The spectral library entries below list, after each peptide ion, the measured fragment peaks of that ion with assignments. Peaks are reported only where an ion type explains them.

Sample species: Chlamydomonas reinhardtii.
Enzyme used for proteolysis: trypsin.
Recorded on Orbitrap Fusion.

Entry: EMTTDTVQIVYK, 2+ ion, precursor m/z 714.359
```text
147.113; 0.399 = y1,
233.095; 0.929 = a2,
243.080; 0.316 = b2-H2O,
261.090; 0.344 = b2,
310.176; 0.593 = y2,
344.127; 0.260 = b3-H2O,
522.329; 0.252 = y4,
650.388; 0.481 = y5,
749.456; 0.470 = y6,
850.502; 0.635 = y7,
965.529; 1.000 = y8,
1066.576; 0.675 = y9,
1167.625; 0.780 = y10
```
Assignment confidence: 99%

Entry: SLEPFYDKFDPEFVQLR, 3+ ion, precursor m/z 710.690
```text
120.081; 0.179 = immonium F,
173.128; 1.000 = a2,
175.119; 0.073 = y1,
201.123; 0.511 = b2,
209.092; 0.053 = internal EP-H2O,
217.133; 0.163 = internal PF-CO,
227.102; 0.052 = internal EP,
244.129; 0.072 = internal DK,
245.128; 0.183 = internal PF,
330.165; 0.073 = b3,
391.197; 0.054 = internal DKF,
408.191; 0.064 = internal PFY,
416.261; 0.065 = y3,
444.750; 0.237 = y7++,
506.225; 0.064 = internal DKFD,
515.331; 0.193 = y4,
523.218; 0.116 = internal PFYD,
600.970; 0.174 = y14+++,
662.397; 0.248 = y5,
778.891; 0.151 = y12++,
791.441; 0.076 = y6,
798.385; 0.063 = internal PFYDKF,
852.424; 0.057 = y13++,
888.493; 0.821 = y7,
900.951; 0.639 = y14++,
901.453; 0.948 = y14++ isotope,
956.469; 0.093 = y15-H2O++,
1003.523; 0.146 = y8,
1150.587; 0.095 = y9,
1151.591; 0.100 = y9 isotope
```
Assignment confidence: 99%